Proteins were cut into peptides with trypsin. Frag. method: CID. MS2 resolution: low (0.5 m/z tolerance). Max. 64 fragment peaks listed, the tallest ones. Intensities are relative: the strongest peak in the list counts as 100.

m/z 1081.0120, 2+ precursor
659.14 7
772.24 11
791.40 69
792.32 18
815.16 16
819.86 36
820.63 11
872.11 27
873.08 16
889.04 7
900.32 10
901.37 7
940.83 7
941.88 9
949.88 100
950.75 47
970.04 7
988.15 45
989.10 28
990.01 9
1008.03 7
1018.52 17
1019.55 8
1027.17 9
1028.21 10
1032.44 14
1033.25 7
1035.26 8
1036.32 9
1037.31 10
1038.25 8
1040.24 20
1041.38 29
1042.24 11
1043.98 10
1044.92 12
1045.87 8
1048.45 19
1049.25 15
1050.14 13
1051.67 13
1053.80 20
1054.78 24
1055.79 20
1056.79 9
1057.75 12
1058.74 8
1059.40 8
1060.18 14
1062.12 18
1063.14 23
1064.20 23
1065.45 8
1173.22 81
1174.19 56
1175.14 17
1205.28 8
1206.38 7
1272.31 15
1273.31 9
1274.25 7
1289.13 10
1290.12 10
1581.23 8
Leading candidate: FDPYGPPDVPGFGPGPGQFGR
Confidence: 90%
Formula: C102H137N25O28
Theoretical neutral mass: 2160.0065 Da
Mass error: +1.4 ppm
Explained intensity: 47%
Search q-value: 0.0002
Measured neutral mass: 2160.009 Da
Stretches of unproven order: F1-D2, P3-Y4, P6-D8, P10-F12, P14-R21
Annotated peaks: 949.88 = y19++, 1173.22 = y12, 791.40 = y16++, 1174.19 = y12 iso1, 988.15 = b9, 819.86 = y17++, 989.10 = b9 iso1, 872.11 = y9, 873.08 = y9 iso1, 815.16 = y8, 1272.31 = y13, 1290.12 = b12 iso1, 1289.13 = b12, 1273.31 = y13 iso1, 659.14 = b6-H2O, 940.83 = y19-H2O++, 889.04 = b8, 970.04 = b9-H2O